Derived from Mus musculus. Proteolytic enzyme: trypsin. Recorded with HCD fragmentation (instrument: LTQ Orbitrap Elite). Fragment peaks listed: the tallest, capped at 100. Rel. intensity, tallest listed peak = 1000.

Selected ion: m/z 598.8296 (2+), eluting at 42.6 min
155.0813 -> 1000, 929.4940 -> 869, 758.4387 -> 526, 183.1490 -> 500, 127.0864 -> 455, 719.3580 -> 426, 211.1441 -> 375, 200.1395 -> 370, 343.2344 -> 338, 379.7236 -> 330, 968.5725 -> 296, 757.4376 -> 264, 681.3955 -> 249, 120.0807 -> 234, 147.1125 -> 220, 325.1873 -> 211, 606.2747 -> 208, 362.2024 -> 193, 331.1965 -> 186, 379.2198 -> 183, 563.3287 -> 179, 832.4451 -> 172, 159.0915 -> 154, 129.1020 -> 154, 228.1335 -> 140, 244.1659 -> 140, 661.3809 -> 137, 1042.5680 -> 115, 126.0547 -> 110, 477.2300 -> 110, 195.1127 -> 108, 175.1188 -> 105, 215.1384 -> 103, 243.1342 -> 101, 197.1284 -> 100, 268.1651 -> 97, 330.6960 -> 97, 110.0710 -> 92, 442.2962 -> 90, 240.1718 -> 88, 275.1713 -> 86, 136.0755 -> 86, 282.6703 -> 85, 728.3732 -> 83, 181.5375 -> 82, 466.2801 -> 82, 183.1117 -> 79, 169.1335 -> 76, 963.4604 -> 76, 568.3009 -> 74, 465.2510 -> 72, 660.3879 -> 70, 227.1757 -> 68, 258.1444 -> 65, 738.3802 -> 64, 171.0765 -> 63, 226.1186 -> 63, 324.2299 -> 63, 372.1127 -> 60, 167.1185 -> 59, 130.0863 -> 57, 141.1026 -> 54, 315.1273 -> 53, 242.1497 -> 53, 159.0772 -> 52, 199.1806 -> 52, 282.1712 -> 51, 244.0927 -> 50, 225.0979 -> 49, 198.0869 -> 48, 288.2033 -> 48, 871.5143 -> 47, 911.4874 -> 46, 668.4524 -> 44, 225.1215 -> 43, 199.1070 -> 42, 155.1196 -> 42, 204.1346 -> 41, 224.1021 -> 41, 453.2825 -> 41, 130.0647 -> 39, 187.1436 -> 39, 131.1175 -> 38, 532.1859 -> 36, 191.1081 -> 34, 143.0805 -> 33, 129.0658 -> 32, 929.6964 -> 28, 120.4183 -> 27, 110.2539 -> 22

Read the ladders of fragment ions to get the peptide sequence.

The neutral mass calculated from the precursor m/z 598.8296 and charge 2+ is 1195.645 Da.

y ladder from the C-terminus, baseline water + proton = 19.018:
y1 147.1125: +128.0947 = K
y2 275.1713: +128.0588 = Q
y3 362.2024: +87.0311 = S
y4 477.2300: +115.0276 = D
y5 606.2747: +129.0447 = E
y6 719.3580: +113.0833 = L/I
y7 832.4451: +113.0871 = L/I
y8 929.4940: +97.0489 = P
y9 1042.5680: +113.0740 = L/I
Step from the last y ion to MH+: 154.08 = a gap that fits G + P (order open)

b ions read from the N-terminal end; the starting point is a proton (1.007):
b2 155.0813: +154.0740 = a gap that fits G + P (order open)
b3 268.1651: +113.0838 = L/I

From these steps alone: (154.0740 Da)LPLLEDSQK. Mass does not tell L from I, so L stands for either.

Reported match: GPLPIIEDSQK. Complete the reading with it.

The gap of 154.0740 is GP, calculated 154.074.
Calculated mass 1195.645 Da; observed 1195.645 Da.

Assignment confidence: 0.99
Fragment annotation:
147.11 → y1
275.17 → y2
362.20 → y3
477.23 → y4
606.27 → y5
719.36 → y6
832.45 → y7
929.49 → y8
465.25 → y8++
1042.57 → y9
155.08 → b2
268.17 → b3
129.10 → y1-H2O
130.09 → y1-NH3
258.14 → y2-NH3
911.49 → y8-H2O
127.09 → a2
240.17 → a3
324.23 → LPI internal
568.30 → PIIED internal
Likely also present: NLPLPPPPPPR [z=2] - y1 175.12, b2 228.13, b3 325.19, y4 466.28, y5 563.33, y7 757.44